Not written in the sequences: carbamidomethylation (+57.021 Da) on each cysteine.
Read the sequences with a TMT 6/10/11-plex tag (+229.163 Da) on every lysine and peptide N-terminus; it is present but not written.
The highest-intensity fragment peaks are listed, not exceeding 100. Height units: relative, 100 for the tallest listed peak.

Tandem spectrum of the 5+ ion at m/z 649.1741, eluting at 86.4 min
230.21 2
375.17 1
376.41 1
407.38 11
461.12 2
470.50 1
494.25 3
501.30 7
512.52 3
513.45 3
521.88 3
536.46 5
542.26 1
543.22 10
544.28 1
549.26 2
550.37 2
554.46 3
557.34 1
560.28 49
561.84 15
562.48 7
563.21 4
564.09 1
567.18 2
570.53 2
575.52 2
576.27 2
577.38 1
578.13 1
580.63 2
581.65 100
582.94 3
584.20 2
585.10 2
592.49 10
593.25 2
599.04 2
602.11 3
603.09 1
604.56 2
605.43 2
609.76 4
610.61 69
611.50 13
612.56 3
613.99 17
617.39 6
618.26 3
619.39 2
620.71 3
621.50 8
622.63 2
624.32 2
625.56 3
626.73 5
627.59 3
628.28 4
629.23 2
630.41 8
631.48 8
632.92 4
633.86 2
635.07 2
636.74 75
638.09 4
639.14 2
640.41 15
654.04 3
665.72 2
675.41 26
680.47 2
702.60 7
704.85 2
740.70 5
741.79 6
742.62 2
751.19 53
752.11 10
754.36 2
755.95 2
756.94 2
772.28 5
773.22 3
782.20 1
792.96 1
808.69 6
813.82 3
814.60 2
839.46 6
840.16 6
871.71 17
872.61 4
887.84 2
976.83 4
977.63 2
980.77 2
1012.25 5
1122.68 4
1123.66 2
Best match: PSRPSKPTVAM[+15.9949]DPIAPPGKPQNPR
Conf.: 95%
Alternatives: none
Modified residues: oxidation on M11
Chemical formula: C135[13C]12H244N37[15N]3O39S
Calculated monoisotopic mass: 3240.8374 Da
Precursor mass error: -1.0 ppm
Intensity explained: 42%
Source protein: Titin (Ttn, A2ASS6)
Order not fixed by the main ion series: P1-S5, K6-M11, I14-A15, P17-R24
Annotation:
  581.65 b12+++
  610.61 y9++
  751.19 y12++
  675.41 b15+++
  871.71 b12++
  613.99 b13+++
  561.84 y8++
  808.69 y13++
  1012.25 b15++
  1122.68 y8
  1123.66 y8 isotope
  754.36 b5

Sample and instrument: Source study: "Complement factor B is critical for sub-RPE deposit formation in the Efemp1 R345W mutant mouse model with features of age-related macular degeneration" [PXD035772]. Origin (species): Mus musculus. Digest: trypsin. Instrument used: Orbitrap Fusion Lumos. Fragmentation used: CID. MS2 resolution: low (0.5 m/z tolerance).